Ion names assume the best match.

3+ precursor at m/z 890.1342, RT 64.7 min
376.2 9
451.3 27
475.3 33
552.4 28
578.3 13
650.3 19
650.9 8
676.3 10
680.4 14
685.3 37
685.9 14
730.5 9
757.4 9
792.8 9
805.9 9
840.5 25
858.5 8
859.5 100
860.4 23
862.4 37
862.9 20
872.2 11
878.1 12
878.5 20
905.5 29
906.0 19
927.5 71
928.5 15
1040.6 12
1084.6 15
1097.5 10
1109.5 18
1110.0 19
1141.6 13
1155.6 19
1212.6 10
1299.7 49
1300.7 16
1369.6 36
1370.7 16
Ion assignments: 451.3 [y1 +K(+304.21)]; 552.4 [y2 +T]; 680.4 [y3 +Q]; 840.5 [y4 +C(+57.02)]; 927.5 [y5 +S]; 1040.6 [y6 +L]; 1141.6 [y7 +T]; 1369.6 [y9 +PM]; 685.3 [y9 2+]; 757.4 [y11 2+ +GS]; 792.8 [y12 2+ +A]; 905.5 [y14 2+ +PQ]; 1097.5 [y18 2+]; 376.2 [b1 +(+304.21)-A]; 475.3 [b2 +V]; 730.5 [b5 +PSA]; 859.5 [b6 +E]; 1084.6 [b8 +PQ]; 1155.6 [b9 +A]; 1212.6 [b10 +G]; 1299.7 [b11 +S]; 650.3 [b11 2+]; 1110.0 [b19 2+]; 805.9 [b14-H2O 2+]; 862.4 [b15-H2O 2+]; 860.4 [b6 isotope]; 928.5 [y5 isotope]; 1300.7 [b11 isotope]; 1370.7 [y9 isotope]
Proposed sequence: (+304.21)-AVPSAEPQAGSPMTLSC(+57.02)QTK(+304.21)
How sure: 0.99
Competing matches: none
Chemical formula: C101[13C]14H192N26[15N]4O37S2; Calculated monoisotopic mass: 2667.3857 Da; Cleavages seen: 15 of 19; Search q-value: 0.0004; Protein: Fc receptor-like A (FCRLA, Q7L513); Taxon: Homo sapiens; Order not fixed by the main ion series: P3-A5, P7-Q8, P12-M13

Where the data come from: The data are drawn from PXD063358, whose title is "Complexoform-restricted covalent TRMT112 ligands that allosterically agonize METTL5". organism=Homo sapiens. Experimental condition: strain: Ramos; material: cells; extract: streptavidin enrichment of probe-labelled proteins (protein-directed ABPP); method: TMT multiplex, MS3, Orbitrap; multiplexed conditions: DMSO or competitors FWG-1A, FWG-1B, FWG-2A, FWG-2B (50 µM, 3 h) followed by alkyne probes FWG-3A, FWG-3B, FWG-4A, FWG-4B (10 µM, 1 h); fraction: 07. Enzyme used for proteolysis: trypsin. Tandem mass spectra were obtained by CID. Fragment m/z values are accurate only to about 0.5.